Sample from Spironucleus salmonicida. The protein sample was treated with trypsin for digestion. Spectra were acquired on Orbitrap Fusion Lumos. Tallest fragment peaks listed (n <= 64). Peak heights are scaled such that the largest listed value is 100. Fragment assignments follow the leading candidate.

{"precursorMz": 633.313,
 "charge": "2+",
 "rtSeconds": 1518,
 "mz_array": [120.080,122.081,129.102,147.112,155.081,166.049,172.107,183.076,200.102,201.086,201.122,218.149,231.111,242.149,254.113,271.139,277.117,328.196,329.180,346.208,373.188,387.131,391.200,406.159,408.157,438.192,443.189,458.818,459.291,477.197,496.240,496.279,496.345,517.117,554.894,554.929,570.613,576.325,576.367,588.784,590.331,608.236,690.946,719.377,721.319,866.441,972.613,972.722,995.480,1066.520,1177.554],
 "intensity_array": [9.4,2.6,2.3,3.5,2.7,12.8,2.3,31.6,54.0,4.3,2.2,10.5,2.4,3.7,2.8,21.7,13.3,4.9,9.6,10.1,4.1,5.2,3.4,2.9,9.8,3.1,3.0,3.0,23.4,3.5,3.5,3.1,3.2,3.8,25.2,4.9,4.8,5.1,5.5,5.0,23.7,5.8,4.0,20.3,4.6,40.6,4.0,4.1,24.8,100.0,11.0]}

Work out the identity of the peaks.
147.112 (y1 +K); 218.149 (y2 +A); 346.208 (y3 +Q); 459.291 (y4 +L); 590.331 (y5 +M); 719.377 (y6 +E); 866.441 (y7 +F); 995.480 (y8 +E); 1066.520 (y9 +A); 200.102 (b2 +AQ); 271.139 (b3 +A); 129.102 (y1-H2O); 201.122 (y2-NH3); 328.196 (y3-H2O); 329.180 (y3-NH3); 1177.554 (y10-NH3); 588.784 (y10-H2O 2+); 183.076 (b2-NH3); 254.113 (b3-NH3); 172.107 (a2); 201.086 (internal AE); 242.149 (internal LQ); 277.117 (internal EF); 373.188 (internal MLQ); 406.159 (internal EFE); 408.157 (internal FEM); 477.197 (internal AEFE); 120.080 (immonium F)

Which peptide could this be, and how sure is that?
AQAEFEMLQAK [firm, 99%]

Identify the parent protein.
Dynein heavy chain (SS50377_24561, A0A9P8LV32), residues 1598 to 1608 (other genes whose proteins hold it: 5).

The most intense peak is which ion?
m/z 1066.520 is labelled y9, which refers to the last 9 residues (AEFEMLQAK), charge 1+.